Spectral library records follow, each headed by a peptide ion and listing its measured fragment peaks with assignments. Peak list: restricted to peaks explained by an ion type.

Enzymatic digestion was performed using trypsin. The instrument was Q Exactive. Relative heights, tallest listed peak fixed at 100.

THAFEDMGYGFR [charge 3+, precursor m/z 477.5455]
104.0530	55	immonium M
110.0716	46	immonium H
120.0811	40	immonium F
136.0760	100	immonium Y
175.1194	44	y(1)
239.1142	64	b(2)
310.1516	30	b(3)
379.2075	45	y(3)
586.2607	12	b(5)
599.2938	70	y(5)
Estimated confidence: 99%

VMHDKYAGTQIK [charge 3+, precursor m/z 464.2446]
101.0701	24	immonium Q
104.0538	31	immonium M
110.0719	100	immonium H
129.0665	7	internal-AG
129.1026	62	y(1)-H2O
130.0868	30	y(1)-NH3
136.0764	54	immonium Y
147.1131	37	y(1)
159.0768	5	internal-GT
203.1217	80	a(2)
212.1030	8	internal-TQ-H2O
230.1150	13	internal-TQ
244.1290	5	internal-DK
253.0938	44	internal-HD
260.1981	18	y(2)
287.1350	10	internal-GTQ
358.1718	9	internal-AGTQ
368.1749	9	b(3)
371.2281	8	y(3)-NH3
381.1880	10	internal-HDK
384.1335	10	internal-MHD
407.1911	4	internal-DKY
443.1953	4	b(8)-NH3^2
489.3029	7	y(4)
528.3176	3	y(5)-H2O
546.3283	24	y(5)
617.3637	29	y(6)
780.4222	15	y(7)
908.5200	6	y(8)
1023.5497	5	y(9)
1160.6117	11	y(10)
Estimated confidence: 99%

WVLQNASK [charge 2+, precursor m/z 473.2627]
101.0716	8	immonium Q
129.1027	32	y(1)-H2O
130.0868	21	y(1)-NH3
147.1132	25	y(1)
159.0922	100	immonium W
216.1345	7	y(2)-H2O
234.1452	20	y(2)
258.1614	52	a(2)
286.1556	4	b(2)
305.1835	13	y(3)
314.1465	4	internal-QNA
356.1956	14	internal-LQN
402.1975	5	y(4)-NH3
419.2268	31	y(4)
427.2316	10	internal-LQNA
529.2767	4	y(5)-H2O
530.2582	14	y(5)-NH3
547.2875	9	y(5)
660.3723	44	y(6)
759.4346	20	y(7)
Estimated confidence: 99%

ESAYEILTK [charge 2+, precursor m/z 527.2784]
102.0556	12	a(1)
129.1026	25	y(1)-H2O
130.0866	12	y(1)-NH3
131.0814	3	internal-SA-CO
136.0762	100	immonium Y
147.1130	20	y(1)
159.0769	2	internal-SA
187.1441	5	internal-LT-CO
189.0877	8	a(2)
197.1291	3	internal-LT-H2O
199.0717	11	b(2)-H2O
199.1808	4	internal-IL-CO
207.1133	16	internal-AY-CO
215.1400	12	internal-LT
217.0826	5	b(2)
227.1754	4	internal-IL
230.1505	6	y(2)-H2O
235.1084	9	internal-AY
243.1337	7	internal-EI
248.1609	36	y(2)
265.1184	6	internal-YE-CO
270.1074	2	b(3)-H2O
293.1143	23	internal-YE
343.2350	2	y(3)-H2O
356.2182	2	internal-EIL
361.2454	20	y(3)
364.1515	9	internal-AYE
406.2000	6	internal-YEI
433.1707	2	b(4)-H2O
451.1854	1	b(4)
474.3287	12	y(4)
519.2845	2	internal-YEIL
585.3599	7	y(5)-H2O
603.3747	16	y(5)
766.4332	8	y(6)
Estimated confidence: 99%

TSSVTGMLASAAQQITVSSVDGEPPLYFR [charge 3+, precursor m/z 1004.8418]
101.0707	4	immonium Q
136.0763	2	immonium Y
159.0768	1	internal-TG
173.1288	4	internal-VT-CO
175.1195	9	y(1)
189.0869	2	b(2)
195.1141	1	internal-PP
200.1030	3	internal-AQ
201.1242	4	internal-VT
211.1440	2	internal-PL
230.1140	1	internal-ASA
257.1265	3	internal-QQ
258.1087	9	b(3)-H2O
276.1188	1	b(3)
283.1443	2	internal-YF-CO
290.1170	3	internal-TGM
308.1958	5	internal-PPL
311.1373	2	internal-YF
322.1877	5	y(2)
357.1771	6	b(4)-H2O
358.1757	2	internal-SAAQ
374.2090	1	internal-PLY
471.2610	3	internal-PPLY
476.2366	1	b(5)
485.2534	6	y(3)
695.3894	10	y(5)
759.3754	3	b(8)-H2O
775.4095	11	y(6)-NH3
792.4440	100	y(6)
917.4358	4	b(10)-H2O
978.5085	30	y(8)
988.4736	2	b(11)-H2O
1006.4751	1	b(11)
1093.5366	33	y(9)
1192.5950	7	y(10)
1279.6289	9	y(11)
1366.6770	10	y(12)
1465.7109	2	y(13)
1566.7753	5	y(14)
Estimated confidence: 99%

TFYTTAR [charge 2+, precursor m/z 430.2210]
112.0875	3	immonium R-NH3
120.0813	43	immonium F
136.0761	53	immonium Y
145.0975	4	internal-TA-CO
158.0941	12	y(1)-NH3
173.0926	4	internal-TA
175.1196	25	y(1)
221.1291	100	a(2)
246.1557	3	y(2)
249.1231	5	b(2)
330.1764	5	y(3)-NH3
347.2040	5	y(3)
448.2531	23	y(4)
593.3028	6	y(5)-H2O
611.3164	70	y(5)
Estimated confidence: 99%